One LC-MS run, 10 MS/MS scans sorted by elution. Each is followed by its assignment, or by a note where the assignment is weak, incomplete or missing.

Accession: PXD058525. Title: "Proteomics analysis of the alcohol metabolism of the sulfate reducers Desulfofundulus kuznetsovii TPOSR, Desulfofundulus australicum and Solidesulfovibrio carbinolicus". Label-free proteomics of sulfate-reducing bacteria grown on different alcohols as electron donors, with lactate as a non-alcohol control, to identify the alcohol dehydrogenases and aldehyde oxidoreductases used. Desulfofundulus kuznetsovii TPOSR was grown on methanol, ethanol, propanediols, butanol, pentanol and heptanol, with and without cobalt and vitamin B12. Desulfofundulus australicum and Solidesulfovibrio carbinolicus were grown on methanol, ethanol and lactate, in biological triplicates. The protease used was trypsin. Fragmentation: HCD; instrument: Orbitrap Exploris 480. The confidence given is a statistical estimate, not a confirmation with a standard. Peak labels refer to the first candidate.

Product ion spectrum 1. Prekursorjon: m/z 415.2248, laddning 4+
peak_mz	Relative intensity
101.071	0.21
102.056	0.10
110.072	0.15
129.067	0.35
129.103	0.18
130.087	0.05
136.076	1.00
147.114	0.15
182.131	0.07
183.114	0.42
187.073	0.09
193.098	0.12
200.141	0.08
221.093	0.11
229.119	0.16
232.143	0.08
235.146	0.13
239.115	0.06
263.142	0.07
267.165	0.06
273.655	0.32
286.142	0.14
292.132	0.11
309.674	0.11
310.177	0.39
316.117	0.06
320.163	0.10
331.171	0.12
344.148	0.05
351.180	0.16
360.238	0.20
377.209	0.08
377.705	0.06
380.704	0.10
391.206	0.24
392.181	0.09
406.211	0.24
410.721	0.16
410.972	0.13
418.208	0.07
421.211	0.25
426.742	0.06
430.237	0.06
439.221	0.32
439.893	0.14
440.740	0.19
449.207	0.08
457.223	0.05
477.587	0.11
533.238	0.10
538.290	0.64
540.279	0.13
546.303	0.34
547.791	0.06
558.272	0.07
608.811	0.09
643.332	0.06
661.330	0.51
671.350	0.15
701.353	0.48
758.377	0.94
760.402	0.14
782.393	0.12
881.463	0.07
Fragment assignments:
m/z 147.114: y1
m/z 360.238: y3
m/z 546.303: y5
m/z 273.655: y5++
m/z 661.330: y6
m/z 331.171: y6++
m/z 760.402: y7
m/z 380.704: y7++
m/z 430.237: y8++
m/z 540.279: y10++
m/z 608.811: y11++
m/z 406.211: y11+++
m/z 439.893: y12+++
m/z 477.587: y13+++
m/z 129.103: y1-H2O
m/z 130.087: y1-NH3
m/z 309.674: b6-H2O++
m/z 782.393: b7-NH3
m/z 391.206: b7-H2O++
m/z 881.463: b8-NH3
m/z 440.740: b8-H2O++
m/z 547.791: b10-H2O++
m/z 101.071: a1
m/z 200.141: a2
m/z 410.721: parent-H2O++++
m/z 410.972: parent-NH3++++
m/z 187.073: internal GE
m/z 193.098: internal GY-CO
m/z 221.093: internal GY
m/z 235.146: internal YV-CO
m/z 239.115: internal TH
m/z 263.142: internal YV
m/z 320.163: internal GYV
m/z 457.223: internal HGYV
m/z 102.056: E immonium
m/z 110.072: H immonium
m/z 136.076: Y immonium
Proposed peptide: QVLTHGYVVDGEGRK - high, 99%
Looks chimeric with: AGYVEYK/2 at m/z 415.21, with b2 129.067, b3 292.132, y2 310.177, y3 439.221, y4 538.290, y5 701.353, y6 758.377

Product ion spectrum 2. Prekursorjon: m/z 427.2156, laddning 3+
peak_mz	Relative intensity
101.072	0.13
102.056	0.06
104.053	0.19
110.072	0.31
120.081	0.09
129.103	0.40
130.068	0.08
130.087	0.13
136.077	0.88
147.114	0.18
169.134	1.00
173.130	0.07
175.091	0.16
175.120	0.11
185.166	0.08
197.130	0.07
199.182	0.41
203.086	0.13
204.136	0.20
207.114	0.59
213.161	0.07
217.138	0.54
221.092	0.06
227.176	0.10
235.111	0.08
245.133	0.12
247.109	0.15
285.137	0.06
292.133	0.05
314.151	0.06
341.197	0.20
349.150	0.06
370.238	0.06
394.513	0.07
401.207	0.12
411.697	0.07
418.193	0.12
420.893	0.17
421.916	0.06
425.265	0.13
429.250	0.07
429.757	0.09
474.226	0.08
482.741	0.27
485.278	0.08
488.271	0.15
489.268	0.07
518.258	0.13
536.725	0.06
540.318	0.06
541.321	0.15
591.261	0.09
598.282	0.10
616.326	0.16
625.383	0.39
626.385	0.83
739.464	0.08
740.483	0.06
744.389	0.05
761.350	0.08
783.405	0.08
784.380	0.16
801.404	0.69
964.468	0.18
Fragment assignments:
m/z 147.114: y1
m/z 204.136: y2
m/z 341.197: y3
m/z 488.271: y4
m/z 616.326: y5
m/z 744.389: y6
m/z 801.404: y7
m/z 401.207: y7++
m/z 964.468: y8
m/z 482.741: y8++
m/z 518.258: y9++
m/z 245.133: b2
m/z 129.103: y1-H2O
m/z 130.087: y1-NH3
m/z 784.380: y7-NH3
m/z 474.226: y8-NH3++
m/z 217.138: a2
m/z 175.091: internal MA-CO
m/z 203.086: internal MA
m/z 207.114: internal AY-CO
m/z 221.092: internal YG
m/z 235.111: internal AY
m/z 285.137: internal FH
m/z 292.133: internal AYG
m/z 314.151: internal GQQ
m/z 101.072: Q immonium
m/z 104.053: M immonium
m/z 110.072: H immonium
m/z 120.081: F immonium
m/z 136.077: Y immonium
Proposed peptide: LMAYGQQFHGK - high, 99%

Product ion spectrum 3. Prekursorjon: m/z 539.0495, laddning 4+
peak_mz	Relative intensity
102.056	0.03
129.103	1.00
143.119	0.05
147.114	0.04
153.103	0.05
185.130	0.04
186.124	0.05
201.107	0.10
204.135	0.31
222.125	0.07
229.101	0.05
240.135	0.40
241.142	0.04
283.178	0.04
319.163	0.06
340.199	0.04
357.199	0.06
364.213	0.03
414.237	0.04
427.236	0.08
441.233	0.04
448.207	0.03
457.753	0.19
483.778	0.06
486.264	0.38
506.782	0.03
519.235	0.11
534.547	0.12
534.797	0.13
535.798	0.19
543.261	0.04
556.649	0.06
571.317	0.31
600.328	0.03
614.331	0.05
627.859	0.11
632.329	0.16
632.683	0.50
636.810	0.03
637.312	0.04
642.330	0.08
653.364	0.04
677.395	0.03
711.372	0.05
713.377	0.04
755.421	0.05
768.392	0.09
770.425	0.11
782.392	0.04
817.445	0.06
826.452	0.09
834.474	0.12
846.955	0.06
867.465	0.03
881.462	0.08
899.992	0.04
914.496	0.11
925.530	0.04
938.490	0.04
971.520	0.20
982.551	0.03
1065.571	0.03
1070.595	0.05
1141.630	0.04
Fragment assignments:
m/z 147.114: y1
m/z 204.135: y2
m/z 319.163: y3
m/z 448.207: y4
m/z 632.329: y6
m/z 817.445: y8
m/z 914.496: y9
m/z 457.753: y9++
m/z 971.520: y10
m/z 486.264: y10++
m/z 1070.595: y11
m/z 535.798: y11++
m/z 1141.630: y12
m/z 571.317: y12++
m/z 627.859: y13++
m/z 677.395: y14++
m/z 770.425: y16++
m/z 834.474: y17++
m/z 556.649: y17+++
m/z 899.992: y18++
m/z 600.328: y18+++
m/z 632.683: y19+++
m/z 614.331: b5
m/z 506.782: b9++
m/z 129.103: y1-H2O
m/z 186.124: y2-H2O
m/z 240.135: b2-H2O
m/z 782.392: b7-H2O
m/z 881.462: b8-H2O
m/z 441.233: b8-H2O++
m/z 1065.571: b10-H2O
m/z 102.056: a1
m/z 534.547: parent-H2O++++
m/z 534.797: parent-NH3++++
m/z 185.130: internal IA
m/z 201.107: internal PM-CO
m/z 229.101: internal PM
m/z 283.178: internal PGK
m/z 340.199: internal GPGK
m/z 357.199: internal KPM
m/z 414.237: internal KGEV
m/z 543.261: internal PMKGE
m/z 642.330: internal PMKGEV
Proposed peptide: EKPMKGEVIAVGPGKLAEDGK - high, 99%

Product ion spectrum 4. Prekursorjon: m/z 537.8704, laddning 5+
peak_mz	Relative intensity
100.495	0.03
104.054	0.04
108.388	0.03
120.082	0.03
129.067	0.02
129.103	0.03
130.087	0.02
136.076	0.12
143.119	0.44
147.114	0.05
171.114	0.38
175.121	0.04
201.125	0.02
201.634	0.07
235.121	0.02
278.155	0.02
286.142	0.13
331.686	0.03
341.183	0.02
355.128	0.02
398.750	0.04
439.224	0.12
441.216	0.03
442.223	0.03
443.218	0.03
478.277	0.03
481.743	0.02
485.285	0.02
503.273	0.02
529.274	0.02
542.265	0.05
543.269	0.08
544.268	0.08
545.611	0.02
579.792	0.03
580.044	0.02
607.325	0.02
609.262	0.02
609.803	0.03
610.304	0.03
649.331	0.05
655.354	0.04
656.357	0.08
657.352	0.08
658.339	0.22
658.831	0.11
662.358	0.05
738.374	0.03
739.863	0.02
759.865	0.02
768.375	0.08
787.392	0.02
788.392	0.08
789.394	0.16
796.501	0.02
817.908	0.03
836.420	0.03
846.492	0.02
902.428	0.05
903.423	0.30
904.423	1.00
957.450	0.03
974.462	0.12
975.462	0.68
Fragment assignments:
m/z 175.121: y1
m/z 201.634: y3++
m/z 609.803: y9++
m/z 658.339: y10++
m/z 439.224: y10+++
m/z 739.863: y11++
m/z 768.375: y12++
m/z 817.908: y13++
m/z 545.611: y13+++
m/z 129.067: b2
m/z 649.331: y10-H2O++
m/z 759.865: y12-NH3++
m/z 975.462: y16-H2O++
m/z 104.054: M immonium
m/z 136.076: Y immonium
m/z 610.304: y9++ 13C
Proposed peptide: AGLEPHITTMVGYPWETREDARR - fairly high, 90%

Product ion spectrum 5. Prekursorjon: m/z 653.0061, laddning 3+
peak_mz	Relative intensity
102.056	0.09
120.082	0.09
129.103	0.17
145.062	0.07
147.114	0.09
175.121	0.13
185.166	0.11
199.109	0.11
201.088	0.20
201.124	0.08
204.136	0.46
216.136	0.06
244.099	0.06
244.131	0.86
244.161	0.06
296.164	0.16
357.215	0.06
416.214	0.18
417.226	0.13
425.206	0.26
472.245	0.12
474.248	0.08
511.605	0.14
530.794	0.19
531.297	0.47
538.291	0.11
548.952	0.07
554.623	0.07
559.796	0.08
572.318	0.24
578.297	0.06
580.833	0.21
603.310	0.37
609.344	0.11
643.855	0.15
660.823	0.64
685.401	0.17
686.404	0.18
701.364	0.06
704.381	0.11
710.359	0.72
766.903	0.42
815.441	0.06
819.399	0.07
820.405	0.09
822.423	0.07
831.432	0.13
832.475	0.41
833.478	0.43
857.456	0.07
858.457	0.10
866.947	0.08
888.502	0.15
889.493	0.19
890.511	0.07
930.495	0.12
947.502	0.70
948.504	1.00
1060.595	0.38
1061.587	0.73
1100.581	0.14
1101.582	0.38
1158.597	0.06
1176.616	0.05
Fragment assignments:
m/z 175.121: y1
m/z 559.796: y10++
m/z 603.310: y11++
m/z 660.823: y12++
m/z 710.359: y13++
m/z 766.903: y14++
m/z 831.432: y15++
m/z 554.623: y15+++
m/z 866.947: y16++
m/z 578.297: y16+++
m/z 296.164: b3
m/z 425.206: b4
m/z 538.291: b5
m/z 1100.581: y10-H2O
m/z 701.364: y13-H2O++
m/z 822.423: y15-H2O++
m/z 102.056: E immonium
Proposed peptide: (pyro)-QLAELVDSGKAMEGVRDR - fairly high, 90%
Looks chimeric with: SGVLDFLRPDGK/2 at m/z 652.36, with b2 145.062, y1 147.114, y2 204.136, b3 244.131, b4 357.215, b5 472.245, y5 572.318, y6 685.401, y7 832.475, b8 888.502, y8 947.502, y9 1060.595

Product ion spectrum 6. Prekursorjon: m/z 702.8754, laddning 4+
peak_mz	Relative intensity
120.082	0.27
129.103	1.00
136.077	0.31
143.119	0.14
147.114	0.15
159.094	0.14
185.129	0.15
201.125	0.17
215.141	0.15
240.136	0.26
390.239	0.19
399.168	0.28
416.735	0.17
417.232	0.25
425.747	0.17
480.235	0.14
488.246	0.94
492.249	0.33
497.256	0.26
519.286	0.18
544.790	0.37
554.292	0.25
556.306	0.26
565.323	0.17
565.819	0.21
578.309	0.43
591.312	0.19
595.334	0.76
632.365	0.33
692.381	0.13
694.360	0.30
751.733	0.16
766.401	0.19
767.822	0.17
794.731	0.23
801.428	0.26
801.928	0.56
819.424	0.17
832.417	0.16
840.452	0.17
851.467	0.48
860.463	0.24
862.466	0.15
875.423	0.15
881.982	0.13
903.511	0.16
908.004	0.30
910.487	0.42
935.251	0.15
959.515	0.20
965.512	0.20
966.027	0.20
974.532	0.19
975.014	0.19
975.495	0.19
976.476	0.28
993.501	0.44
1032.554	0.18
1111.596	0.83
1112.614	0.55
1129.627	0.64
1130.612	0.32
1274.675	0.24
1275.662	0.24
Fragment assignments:
m/z 147.114: y1
m/z 390.239: y4
m/z 519.286: y5
m/z 632.365: y6
m/z 903.511: y9
m/z 1032.554: y10
m/z 1129.627: y11
m/z 565.323: y11++
m/z 860.463: y16++
m/z 974.532: y18++
m/z 578.309: b5
m/z 976.476: b8
m/z 840.452: b14++
m/z 129.103: y1-H2O
m/z 1111.596: y11-H2O
m/z 1112.614: y11-NH3
m/z 556.306: y11-H2O++
m/z 1274.675: y12-H2O
m/z 1275.662: y12-NH3
m/z 766.401: y14-H2O++
m/z 801.928: y15-H2O++
m/z 851.467: y16-H2O++
m/z 908.004: y17-H2O++
m/z 965.512: y18-H2O++
m/z 966.027: y18-NH3++
m/z 480.235: b8-NH3++
m/z 399.168: internal PWD
m/z 492.249: internal AEKY
m/z 136.077: Y immonium
m/z 159.094: W immonium
Proposed peptide: (pyro)-QVRPNPWDIVAEKYPEGTILEGSVK - fairly high, 90%

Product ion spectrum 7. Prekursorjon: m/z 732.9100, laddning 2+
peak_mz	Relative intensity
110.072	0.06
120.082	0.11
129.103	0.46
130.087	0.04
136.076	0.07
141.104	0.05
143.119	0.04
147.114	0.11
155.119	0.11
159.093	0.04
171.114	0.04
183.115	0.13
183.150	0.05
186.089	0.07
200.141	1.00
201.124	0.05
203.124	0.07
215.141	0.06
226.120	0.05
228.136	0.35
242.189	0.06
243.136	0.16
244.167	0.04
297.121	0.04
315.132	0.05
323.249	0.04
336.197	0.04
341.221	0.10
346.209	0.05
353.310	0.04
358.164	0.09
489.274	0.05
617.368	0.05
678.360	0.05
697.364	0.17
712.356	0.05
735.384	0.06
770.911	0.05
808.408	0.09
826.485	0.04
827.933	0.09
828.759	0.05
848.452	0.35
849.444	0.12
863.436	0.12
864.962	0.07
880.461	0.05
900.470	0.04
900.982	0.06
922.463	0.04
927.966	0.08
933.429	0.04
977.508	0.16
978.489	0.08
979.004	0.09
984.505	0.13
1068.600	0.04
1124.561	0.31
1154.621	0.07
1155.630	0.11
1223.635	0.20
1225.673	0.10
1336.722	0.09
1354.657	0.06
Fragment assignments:
m/z 848.452: y7
m/z 1124.561: y9
m/z 1223.635: y10
m/z 1336.722: y11
m/z 242.189: b2
m/z 617.368: b5
m/z 323.249: b3-H2O
m/z 120.082: F immonium
Proposed peptide: KLVFEPFANPFR - fairly high, 90%

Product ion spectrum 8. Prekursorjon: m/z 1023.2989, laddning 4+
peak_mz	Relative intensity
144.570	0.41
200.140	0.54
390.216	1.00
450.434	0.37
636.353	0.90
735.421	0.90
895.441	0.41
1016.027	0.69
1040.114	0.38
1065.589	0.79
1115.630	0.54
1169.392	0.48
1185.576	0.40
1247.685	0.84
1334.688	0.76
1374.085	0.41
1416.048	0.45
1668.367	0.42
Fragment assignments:
m/z 390.216: y3
m/z 636.353: y5
m/z 735.421: y6
m/z 1247.685: y11
m/z 1334.688: b23-NH3++
m/z 200.140: a2
Proposed peptide: NIPKEM(ox)LPVYNKPVVQYVVEEAQASGLQDVVFVTNR - low, 60%

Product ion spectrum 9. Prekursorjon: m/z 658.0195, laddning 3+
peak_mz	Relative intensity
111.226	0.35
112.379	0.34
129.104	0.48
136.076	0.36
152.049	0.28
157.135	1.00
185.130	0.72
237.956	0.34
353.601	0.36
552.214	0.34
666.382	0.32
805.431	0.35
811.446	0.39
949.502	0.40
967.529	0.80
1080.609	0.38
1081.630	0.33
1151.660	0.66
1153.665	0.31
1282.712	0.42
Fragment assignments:
m/z 811.446: y6
m/z 967.529: y8
m/z 1080.609: y9
m/z 1151.660: y10
m/z 1282.712: y11
m/z 185.130: b2
m/z 129.104: y1-H2O
m/z 949.502: y8-H2O
m/z 157.135: a2
m/z 136.076: Y immonium
Proposed peptide: IAGVADYMALGVEM(ox)FKIK - fairly high, 90%

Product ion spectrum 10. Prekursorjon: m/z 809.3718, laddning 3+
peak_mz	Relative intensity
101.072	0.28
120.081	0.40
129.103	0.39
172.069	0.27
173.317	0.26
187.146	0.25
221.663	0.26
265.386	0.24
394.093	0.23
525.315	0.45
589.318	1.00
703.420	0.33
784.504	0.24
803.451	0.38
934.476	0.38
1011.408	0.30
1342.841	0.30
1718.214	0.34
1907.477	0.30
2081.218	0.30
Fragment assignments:
m/z 589.318: y5
m/z 803.451: y7
m/z 934.476: y8
m/z 525.315: y5-CH4SO
m/z 101.072: Q immonium
m/z 120.081: F immonium
Proposed peptide: AVMDEMFEYFQTMTLPAM(ox)VR - low, 60%